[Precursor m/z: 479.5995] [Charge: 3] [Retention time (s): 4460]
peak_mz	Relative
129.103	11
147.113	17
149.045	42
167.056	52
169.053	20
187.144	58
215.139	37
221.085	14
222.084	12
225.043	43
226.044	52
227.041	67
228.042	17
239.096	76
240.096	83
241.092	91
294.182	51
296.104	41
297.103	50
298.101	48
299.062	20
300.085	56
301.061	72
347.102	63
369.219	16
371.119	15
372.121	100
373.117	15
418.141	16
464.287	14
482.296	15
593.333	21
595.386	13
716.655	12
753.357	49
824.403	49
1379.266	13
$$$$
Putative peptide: TLLTALAC(cam)DAIFK, 99%
Chemical formula: C65H109N15O19S; Calculated monoisotopic mass: 1435.7745 Da; Mass error: +1.5 ppm; Backbone bonds with an ion: 6 of 12; Species: Brucella abortus; Measured neutral mass: 1435.777 Da; Residues the ladder does not order: T1-L2, L3-L6, D9-I11
Assigned peaks:
m/z 129.103: y1-H2O
m/z 147.113: y1
m/z 187.144: a2
m/z 215.139: b2
m/z 294.182: y2
m/z 347.102: int(AC(cam)D)
m/z 418.141: int(AC(cam)DA)
m/z 482.296: b5-H2O
m/z 593.333: y5
m/z 595.386: b6-H2O
m/z 753.357: y6
m/z 824.403: y7

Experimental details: The sample derives from Brucella abortus. Sample details: strain: 104-M; material: cells. The protease used was trypsin. The peptides were measured on Q Exactive.